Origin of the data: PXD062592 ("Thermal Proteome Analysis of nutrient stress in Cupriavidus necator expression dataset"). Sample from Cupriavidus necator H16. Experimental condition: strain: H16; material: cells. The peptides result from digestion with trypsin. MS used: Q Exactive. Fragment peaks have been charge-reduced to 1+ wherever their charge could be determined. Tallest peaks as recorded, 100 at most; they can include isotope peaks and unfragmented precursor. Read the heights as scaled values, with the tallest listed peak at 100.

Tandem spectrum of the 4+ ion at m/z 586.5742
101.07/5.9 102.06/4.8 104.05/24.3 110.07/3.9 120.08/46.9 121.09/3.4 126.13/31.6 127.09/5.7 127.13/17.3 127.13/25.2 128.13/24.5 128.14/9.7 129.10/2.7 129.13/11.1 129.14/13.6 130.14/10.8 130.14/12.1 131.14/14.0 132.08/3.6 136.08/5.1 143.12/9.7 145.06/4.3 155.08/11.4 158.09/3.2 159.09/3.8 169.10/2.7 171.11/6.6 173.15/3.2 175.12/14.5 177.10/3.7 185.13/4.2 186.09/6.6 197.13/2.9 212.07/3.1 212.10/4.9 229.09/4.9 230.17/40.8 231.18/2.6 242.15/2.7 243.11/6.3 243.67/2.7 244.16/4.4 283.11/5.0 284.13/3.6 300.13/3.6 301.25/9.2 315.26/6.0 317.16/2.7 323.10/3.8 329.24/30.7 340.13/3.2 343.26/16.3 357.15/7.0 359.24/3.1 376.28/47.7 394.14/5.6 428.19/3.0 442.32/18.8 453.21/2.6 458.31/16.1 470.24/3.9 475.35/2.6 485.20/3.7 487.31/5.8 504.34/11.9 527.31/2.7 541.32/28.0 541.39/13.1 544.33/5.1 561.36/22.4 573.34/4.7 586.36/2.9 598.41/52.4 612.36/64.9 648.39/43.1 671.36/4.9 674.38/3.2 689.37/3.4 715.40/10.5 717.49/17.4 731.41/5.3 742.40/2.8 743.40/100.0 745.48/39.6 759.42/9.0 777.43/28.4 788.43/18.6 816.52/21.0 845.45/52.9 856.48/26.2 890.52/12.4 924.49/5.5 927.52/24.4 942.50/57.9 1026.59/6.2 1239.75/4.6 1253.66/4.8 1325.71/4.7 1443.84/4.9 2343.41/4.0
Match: [TMT6plex]-VPDAMIAVANNQLESGQK[TMT6plex]
How sure: high, 99%
Modifications: a TMT 6/10/11-plex tag on the N-terminus and a TMT 6/10/11-plex tag on K18
Calculated mass: 2342.2670 Da
Error: +0.3 ppm
Bond coverage: 14 of 17
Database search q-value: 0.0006
Measured neutral mass: 2342.268 Da
Stretches of unproven order: P2-D3, A9-N11
Marked peaks:
mz,ion
101.07,imm(Q)
102.06,imm(E)
104.05,imm(M)
126.13,reporter ion
127.13,reporter ion
127.13,reporter ion
128.13,reporter ion
128.14,reporter ion
129.13,reporter ion
129.14,reporter ion
130.14,reporter ion
130.14,reporter ion
131.14,reporter ion
143.12,internal AV-CO
145.06,internal SG
158.09,internal AN-CO
171.11,internal AV
185.13,internal IA
186.09,internal AN
229.09,internal NN
230.17,cleaved tag
231.18,cleaved tag M+1
242.15,internal QL
243.11,internal NQ
244.16,y2-NH3++
284.13,internal PDA
300.13,internal ANN
301.25,a1+
329.24,b1+
357.15,internal NNQ
376.28,y1+
428.19,internal ANNQ
470.24,internal NNQL
487.31,y2-NH3+
504.34,y2+
541.32,b3+
544.33,y3-NH3+
561.36,y3+
612.36,b4+
648.39,y4+
715.40,a5+
743.40,b5+
759.42,y5-H2O+
777.43,y5+
856.48,b6+
890.52,y6+
927.52,b7+
1026.59,b8+
1325.71,b11+